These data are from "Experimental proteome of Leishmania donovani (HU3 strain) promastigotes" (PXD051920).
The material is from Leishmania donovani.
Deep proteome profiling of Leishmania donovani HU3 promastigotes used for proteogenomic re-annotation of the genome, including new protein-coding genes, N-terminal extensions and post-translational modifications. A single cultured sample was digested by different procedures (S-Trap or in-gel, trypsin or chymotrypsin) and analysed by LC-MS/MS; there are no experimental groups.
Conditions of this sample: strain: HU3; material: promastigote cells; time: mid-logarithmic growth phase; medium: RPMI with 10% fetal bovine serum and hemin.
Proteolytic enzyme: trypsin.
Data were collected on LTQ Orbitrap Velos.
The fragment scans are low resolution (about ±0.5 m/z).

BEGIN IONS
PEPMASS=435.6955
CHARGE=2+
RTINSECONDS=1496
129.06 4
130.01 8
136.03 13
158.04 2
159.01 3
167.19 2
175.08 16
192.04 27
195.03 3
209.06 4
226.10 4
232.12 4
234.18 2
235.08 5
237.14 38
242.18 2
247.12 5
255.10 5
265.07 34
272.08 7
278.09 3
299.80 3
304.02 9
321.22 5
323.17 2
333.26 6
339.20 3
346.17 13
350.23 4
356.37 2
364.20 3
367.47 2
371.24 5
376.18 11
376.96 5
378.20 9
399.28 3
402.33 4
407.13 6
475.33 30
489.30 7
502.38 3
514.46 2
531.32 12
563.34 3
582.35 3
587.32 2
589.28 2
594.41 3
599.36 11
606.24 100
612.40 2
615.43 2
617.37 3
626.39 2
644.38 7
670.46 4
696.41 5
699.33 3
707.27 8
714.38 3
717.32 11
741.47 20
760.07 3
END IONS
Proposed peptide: YTMENGR (confident)
Modified residues: none; Molecular formula: C35H55N11O13S; Precursor mass error: +7.2 ppm; Share of listed intensity explained: 49%; Bond coverage: 6 of 6; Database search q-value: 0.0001; Precursor neutral mass: 869.376 Da; Order not fixed by the main ion series: none
What each peak is:
  606.24 y5
  237.14 a2
  265.07 b2
  475.33 y4
  175.08 y1
  346.17 y3
  304.02 y5++
  378.20 b3-H2O
  707.27 y6
  247.12 b2-H2O
  232.12 y2
  158.04 y1-NH3